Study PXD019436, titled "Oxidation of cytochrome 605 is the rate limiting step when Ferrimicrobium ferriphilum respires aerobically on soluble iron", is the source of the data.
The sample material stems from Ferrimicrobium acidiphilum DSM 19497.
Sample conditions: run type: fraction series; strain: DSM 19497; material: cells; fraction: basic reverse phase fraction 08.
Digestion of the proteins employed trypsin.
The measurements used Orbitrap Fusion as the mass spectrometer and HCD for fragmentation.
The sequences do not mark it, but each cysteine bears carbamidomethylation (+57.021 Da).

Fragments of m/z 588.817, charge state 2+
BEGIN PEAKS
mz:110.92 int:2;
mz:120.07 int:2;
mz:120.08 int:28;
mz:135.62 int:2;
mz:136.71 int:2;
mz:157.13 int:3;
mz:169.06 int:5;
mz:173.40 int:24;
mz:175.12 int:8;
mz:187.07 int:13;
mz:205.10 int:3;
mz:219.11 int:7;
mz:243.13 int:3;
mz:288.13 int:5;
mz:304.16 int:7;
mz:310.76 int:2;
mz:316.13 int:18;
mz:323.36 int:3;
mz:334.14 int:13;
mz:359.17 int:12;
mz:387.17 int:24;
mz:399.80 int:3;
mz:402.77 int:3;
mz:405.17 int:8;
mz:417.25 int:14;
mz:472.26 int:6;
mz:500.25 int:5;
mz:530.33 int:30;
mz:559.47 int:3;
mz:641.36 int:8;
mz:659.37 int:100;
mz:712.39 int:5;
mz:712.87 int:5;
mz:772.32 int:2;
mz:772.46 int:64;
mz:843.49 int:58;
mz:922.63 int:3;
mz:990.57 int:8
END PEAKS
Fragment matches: 175.12 = y1 +R, 304.16 = y2 +Q[Deamidated], 417.25 = y3 +L, 530.33 = y4 +L, 659.37 = y5 +E, 772.46 = y6 +I, 843.49 = y7 +A, 990.57 = y8 +F, 187.07 = b2 +EG, 334.14 = b3 +F, 405.17 = b4 +A, 641.36 = y5-H2O, 169.06 = b2-H2O, 316.13 = b3-H2O, 387.17 = b4-H2O, 500.25 = b5-H2O, 205.10 = internal GF, 219.11 = internal FA, 243.13 = internal IE, 120.08 = imm(F)
Likeliest peptide: EGFAIELLQ[Deamidated]R, probability 0.99
Formula: C53H85N13O17
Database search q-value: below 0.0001
Protein: Large ribosomal subunit protein uL23 (rplW, A0A0D8FXM9)
Taxon: Ferrimicrobium acidiphilum
Stretches of unproven order: E1-G2